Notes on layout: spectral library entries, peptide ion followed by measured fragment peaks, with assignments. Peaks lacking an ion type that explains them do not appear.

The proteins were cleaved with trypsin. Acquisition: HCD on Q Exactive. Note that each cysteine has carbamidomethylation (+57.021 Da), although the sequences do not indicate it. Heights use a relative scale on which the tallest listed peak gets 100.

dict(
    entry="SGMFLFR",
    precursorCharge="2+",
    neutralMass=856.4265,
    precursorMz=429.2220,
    msms=[(60.045,21,"a1"),(86.097,52,"imm L/I"),(104.053,100,"imm M"),(112.087,2,"imm R-NH3"),(117.066,12,"a2"),(120.081,22,"imm F"),(145.061,14,"b2"),(158.092,8,"y1-NH3"),(161.074,4,"int GM-CO"),(175.119,18,"y1"),(189.070,2,"int GM"),(233.165,5,"int FL-CO"),(251.121,9,"int MF-CO"),(261.160,4,"int FL"),(276.101,7,"b3"),(279.116,2,"int MF"),(291.674,2,"y4(2+)"),(305.161,6,"y2-NH3"),(322.185,17,"y2"),(418.243,2,"y3-NH3"),(435.272,31,"y3"),(565.314,2,"y4-NH3"),(582.340,62,"y4"),(713.381,12,"y5"),(770.400,7,"y6")]
)
Confidence: almost certain, 99%

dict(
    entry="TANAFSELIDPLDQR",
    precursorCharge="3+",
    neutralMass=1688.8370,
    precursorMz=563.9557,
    msms=[(120.081,37,"imm F"),(145.097,9,"a2"),(158.093,8,"y1-NH3"),(173.093,7,"b2"),(175.119,19,"y1"),(287.136,5,"b3"),(303.178,52,"y2"),(314.675,33,"y5(2+)"),(326.171,28,"int IDP"),(330.170,5,"int SEL"),(342.202,5,"int LID"),(358.173,7,"b4"),(372.189,7,"y6(2+)"),(418.207,12,"y3"),(531.290,11,"y4"),(611.318,4,"y5-NH3"),(628.342,100,"y5"),(703.303,8,"b7-H2O"),(704.287,6,"b7-NH3"),(743.366,39,"y6"),(816.387,7,"b8-H2O"),(856.451,11,"y7")]
)
Confidence: highly likely, 95%

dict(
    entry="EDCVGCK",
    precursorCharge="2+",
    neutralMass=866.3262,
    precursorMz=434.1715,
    msms=[(72.082,23,"imm V"),(84.045,13,"imm E-H2O"),(84.082,14,"imm K-NH3"),(88.040,2,"imm D"),(102.055,14,"a1"),(129.102,27,"y1-H2O"),(130.086,13,"y1-NH3"),(133.043,49,"imm C(cam)"),(147.113,36,"y1"),(190.065,2,"int GC-CO"),(217.083,5,"a2"),(218.059,11,"int GC"),(227.067,17,"b2-H2O"),(232.111,8,"int CV-CO"),(245.077,4,"b2"),(260.106,2,"int CV"),(276.067,2,"int DC"),(289.134,2,"y2-H2O"),(307.143,15,"y2"),(312.135,7,"y5(2+)"),(317.129,5,"int CVG"),(364.165,100,"y3"),(387.097,40,"b3-H2O"),(405.108,2,"b3"),(463.233,32,"y4"),(606.239,2,"y5-NH3"),(623.261,16,"y5"),(738.296,4,"y6")]
)
Confidence: almost certain, 99%